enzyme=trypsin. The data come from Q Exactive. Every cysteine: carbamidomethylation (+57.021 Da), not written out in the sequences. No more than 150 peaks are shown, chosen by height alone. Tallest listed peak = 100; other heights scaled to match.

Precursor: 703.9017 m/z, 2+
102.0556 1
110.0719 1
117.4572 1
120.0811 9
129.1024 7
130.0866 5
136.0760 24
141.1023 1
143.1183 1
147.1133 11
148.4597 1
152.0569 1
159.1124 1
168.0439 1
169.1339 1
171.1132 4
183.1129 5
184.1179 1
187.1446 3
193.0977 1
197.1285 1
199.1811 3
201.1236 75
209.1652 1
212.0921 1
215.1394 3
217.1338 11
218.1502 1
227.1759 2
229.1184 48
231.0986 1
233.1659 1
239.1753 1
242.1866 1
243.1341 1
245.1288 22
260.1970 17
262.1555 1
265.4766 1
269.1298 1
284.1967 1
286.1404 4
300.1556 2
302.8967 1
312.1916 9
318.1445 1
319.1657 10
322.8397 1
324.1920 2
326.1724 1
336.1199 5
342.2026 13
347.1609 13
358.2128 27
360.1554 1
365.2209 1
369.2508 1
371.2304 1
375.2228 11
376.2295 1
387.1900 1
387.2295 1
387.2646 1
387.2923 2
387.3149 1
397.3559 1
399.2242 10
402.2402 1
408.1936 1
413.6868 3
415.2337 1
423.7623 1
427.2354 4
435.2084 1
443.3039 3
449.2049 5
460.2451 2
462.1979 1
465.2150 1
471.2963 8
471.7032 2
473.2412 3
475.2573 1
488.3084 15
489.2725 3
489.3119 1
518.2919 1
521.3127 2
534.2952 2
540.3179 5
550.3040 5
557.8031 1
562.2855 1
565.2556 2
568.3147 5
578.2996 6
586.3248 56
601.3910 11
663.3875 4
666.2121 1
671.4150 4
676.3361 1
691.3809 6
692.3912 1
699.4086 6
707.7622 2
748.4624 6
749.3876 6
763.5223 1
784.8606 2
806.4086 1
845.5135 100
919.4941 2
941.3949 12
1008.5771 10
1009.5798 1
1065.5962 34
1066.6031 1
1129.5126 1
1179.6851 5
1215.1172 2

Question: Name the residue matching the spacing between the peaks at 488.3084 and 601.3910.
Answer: Subtraction gives 113.0826, which matches the residue mass of leucine or isoleucine (L/I) (113.0841).

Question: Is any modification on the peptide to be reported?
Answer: No modification to report.

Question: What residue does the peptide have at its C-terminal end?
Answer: Residue: lysine (K).

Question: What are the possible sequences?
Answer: DLLGYPFLLDIK - 0.99

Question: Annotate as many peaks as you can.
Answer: 147.1133 y1, 260.1970 y2, 375.2228 y3, 488.3084 y4, 601.3910 y5, 748.4624 y6, 845.5135 y7, 1008.5771 y8, 1065.5962 y9, 229.1184 b2, 342.2026 b3, 399.2242 b4, 562.2855 b5, 806.4086 b7, 919.4941 b8, 129.1024 y1-H2O, 130.0866 y1-NH3, 242.1866 y2-H2O, 324.1920 b3-H2O, 201.1236 a2, 371.2304 a4, 534.2952 a5, 143.1183 int LG-CO, 171.1132 int LG, 199.1811 int LL-CO, 217.1338 int PF-CO, 227.1759 int LL, 245.1288 int PF, 284.1967 int LLG, 318.1445 int GYP, 358.2128 int PFL, 408.1936 int YPF, 465.2150 int GYPF, 471.2963 int PFLL, 489.2725 int FLLD, 586.3248 int PFLLD, 699.4086 int PFLLDI, 120.0811 F immonium, 136.0760 Y immonium, 376.2295 y3 M+1, 489.3119 y4 M+1, 1009.5798 y8 M+1, 1066.6031 y9 M+1

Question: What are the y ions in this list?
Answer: y1, y2, y3, y4, y5, y6, y7, y8 and y9.

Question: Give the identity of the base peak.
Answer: The annotation at m/z 845.5135 is y7, which stands for the last 7 residues (PFLLDIK), charge 1+.